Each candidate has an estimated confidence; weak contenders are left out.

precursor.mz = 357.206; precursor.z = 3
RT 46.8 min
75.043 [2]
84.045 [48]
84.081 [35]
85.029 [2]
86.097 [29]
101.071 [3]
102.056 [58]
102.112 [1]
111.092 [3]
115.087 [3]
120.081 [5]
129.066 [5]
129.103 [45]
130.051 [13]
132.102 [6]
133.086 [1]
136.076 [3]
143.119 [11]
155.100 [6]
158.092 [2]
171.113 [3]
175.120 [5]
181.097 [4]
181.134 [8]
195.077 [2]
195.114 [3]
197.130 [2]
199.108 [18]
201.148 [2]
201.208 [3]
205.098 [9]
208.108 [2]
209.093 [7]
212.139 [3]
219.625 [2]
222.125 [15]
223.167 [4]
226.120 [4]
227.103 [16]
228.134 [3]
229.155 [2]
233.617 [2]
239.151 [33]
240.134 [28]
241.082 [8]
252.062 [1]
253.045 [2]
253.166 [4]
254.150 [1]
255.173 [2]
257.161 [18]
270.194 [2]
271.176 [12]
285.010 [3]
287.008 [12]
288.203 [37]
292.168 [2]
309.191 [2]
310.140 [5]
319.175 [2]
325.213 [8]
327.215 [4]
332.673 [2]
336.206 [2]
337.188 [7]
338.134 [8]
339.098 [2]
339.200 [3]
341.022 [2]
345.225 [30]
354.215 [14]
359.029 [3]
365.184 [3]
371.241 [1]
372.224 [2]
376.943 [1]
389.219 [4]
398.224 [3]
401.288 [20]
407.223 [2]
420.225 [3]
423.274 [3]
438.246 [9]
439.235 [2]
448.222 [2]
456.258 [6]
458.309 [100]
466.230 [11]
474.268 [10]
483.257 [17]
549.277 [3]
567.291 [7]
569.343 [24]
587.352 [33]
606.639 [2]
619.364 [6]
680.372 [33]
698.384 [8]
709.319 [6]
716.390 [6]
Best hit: KQPEEGLRL (prob. 99%)
Mods: none | Calculated monoisotopic mass: 1068.5928 Da | Matched intensity: 64% | Cleavages seen: 7 of 8 | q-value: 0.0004 | Precursor neutral mass: 1068.596 Da | Residues whose order the peaks leave open: K1-Q2
Explained peaks:
m/z 84.05: imm(E-H2O)
m/z 84.08: imm(K-NH3)
m/z 86.10: imm(L/I)
m/z 101.07: imm(Q)
m/z 102.06: imm(E)
m/z 132.10: y1
m/z 143.12: internal GL-CO
m/z 171.11: internal GL
m/z 199.11: internal PE-CO
m/z 201.15: y3²⁺
m/z 209.09: internal PE-H2O
m/z 226.12: internal QP
m/z 227.10: internal PE
m/z 233.62: b4-NH3²⁺
m/z 239.15: b2-H2O
m/z 240.13: b2-NH3
m/z 257.16: b2
m/z 270.19: y2-H2O
m/z 271.18: y2-NH3
m/z 288.20: y2
m/z 327.22: internal GLR
m/z 336.21: b3-H2O
m/z 337.19: b3-NH3
m/z 354.22: b3
m/z 398.22: y7-H2O²⁺
m/z 401.29: y3
m/z 407.22: y7²⁺
m/z 456.26: internal EGLR
m/z 458.31: y4
m/z 466.23: b4-NH3
m/z 483.26: b4
m/z 569.34: y5-H2O
m/z 587.35: y5
m/z 698.38: y6-H2O
m/z 716.39: y6

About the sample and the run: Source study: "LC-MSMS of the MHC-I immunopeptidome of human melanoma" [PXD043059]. Derived from Homo sapiens. Conditions of this sample: extract: MHC class I immunoprecipitated peptides. The peptides were analyzed without enzymatic digestion. Data acquired on orbitrap.